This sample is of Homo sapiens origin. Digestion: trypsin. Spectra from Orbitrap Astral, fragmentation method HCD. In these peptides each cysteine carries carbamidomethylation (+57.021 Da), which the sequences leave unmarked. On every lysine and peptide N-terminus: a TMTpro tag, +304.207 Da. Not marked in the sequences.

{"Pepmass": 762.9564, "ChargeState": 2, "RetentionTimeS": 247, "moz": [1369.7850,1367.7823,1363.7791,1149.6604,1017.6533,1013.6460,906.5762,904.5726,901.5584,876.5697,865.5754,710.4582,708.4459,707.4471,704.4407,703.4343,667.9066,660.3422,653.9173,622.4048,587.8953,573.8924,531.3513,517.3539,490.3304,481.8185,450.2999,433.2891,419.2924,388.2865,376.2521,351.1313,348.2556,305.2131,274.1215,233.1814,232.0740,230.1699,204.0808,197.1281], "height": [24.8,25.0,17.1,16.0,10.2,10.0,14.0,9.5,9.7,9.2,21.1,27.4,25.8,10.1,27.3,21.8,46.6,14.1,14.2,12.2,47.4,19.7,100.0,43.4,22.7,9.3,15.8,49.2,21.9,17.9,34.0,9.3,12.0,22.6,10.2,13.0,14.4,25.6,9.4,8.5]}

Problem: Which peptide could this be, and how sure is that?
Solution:
1) AGKPVICAT (0.99)

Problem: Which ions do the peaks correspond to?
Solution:
305.2131  whole tag
348.2556  a1
351.1313  y3
376.2521  b1
481.8185  b4++
531.3513  b5++
587.8953  b6++
660.3422  y6
667.9066  b7++
703.4343  b8++
865.5754  b3
1149.6604  y8

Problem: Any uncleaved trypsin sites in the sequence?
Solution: Zero missed sites.

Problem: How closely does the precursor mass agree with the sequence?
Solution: Taking 762.9568 as the calculated m/z, the error equals -0.5 ppm.

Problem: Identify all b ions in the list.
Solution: b1, b3, b4, b5, b6, b7 and b8.

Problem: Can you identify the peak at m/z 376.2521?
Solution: The signal at m/z 376.2521 corresponds to b1, namely the first residue (A), charge 1+.